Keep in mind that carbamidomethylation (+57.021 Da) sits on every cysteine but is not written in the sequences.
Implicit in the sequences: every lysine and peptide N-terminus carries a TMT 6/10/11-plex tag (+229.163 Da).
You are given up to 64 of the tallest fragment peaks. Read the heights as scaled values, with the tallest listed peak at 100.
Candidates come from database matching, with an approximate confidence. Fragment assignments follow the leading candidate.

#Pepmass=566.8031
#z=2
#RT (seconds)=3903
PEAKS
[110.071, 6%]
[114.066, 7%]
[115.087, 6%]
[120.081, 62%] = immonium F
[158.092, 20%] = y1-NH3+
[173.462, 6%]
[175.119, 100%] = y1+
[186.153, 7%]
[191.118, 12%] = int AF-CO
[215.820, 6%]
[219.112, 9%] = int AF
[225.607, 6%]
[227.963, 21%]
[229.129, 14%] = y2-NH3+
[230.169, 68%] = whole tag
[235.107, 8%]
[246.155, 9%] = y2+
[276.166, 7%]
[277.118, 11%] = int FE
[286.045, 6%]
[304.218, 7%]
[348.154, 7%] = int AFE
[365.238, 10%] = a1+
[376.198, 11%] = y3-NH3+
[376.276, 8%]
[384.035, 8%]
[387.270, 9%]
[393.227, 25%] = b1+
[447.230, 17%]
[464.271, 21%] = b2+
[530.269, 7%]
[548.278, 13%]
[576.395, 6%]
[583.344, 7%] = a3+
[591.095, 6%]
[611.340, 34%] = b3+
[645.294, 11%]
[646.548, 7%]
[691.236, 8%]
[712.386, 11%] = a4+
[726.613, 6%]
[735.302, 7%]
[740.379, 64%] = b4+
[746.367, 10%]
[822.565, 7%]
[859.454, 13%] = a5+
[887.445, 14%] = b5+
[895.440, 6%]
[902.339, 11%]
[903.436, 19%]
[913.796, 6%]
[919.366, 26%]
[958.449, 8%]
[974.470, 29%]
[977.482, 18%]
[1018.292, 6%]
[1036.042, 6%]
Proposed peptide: YAFEFAR
Certainty: 99%
Elemental formula: C52[13C]4H78N11[15N]O13
Theoretical neutral mass: 1131.5916 Da
Precursor mass error: +0.1 ppm
Explained intensity: 59%
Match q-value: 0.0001
Source protein: Isocitrate dehydrogenase (NAD(+)) 3 non-catalytic subunit gamma, isoform A (Idh3g, Q8MT18)
Location: 206-212
Organism: Drosophila melanogaster
Precursor neutral mass: 1131.592 Da
Residues the ladder does not order: none

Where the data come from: Sample origin: Drosophila melanogaster. Sample details: material: embryos; time: 18-24 h after egg laying; extract: anti-HA immunoprecipitation; mixed conditions: BRWD3-HA IP and Oregon-R control IP, 3 replicates each. Proteolysis was carried out with trypsin. Fragment spectra were generated by HCD and measured on Orbitrap Fusion.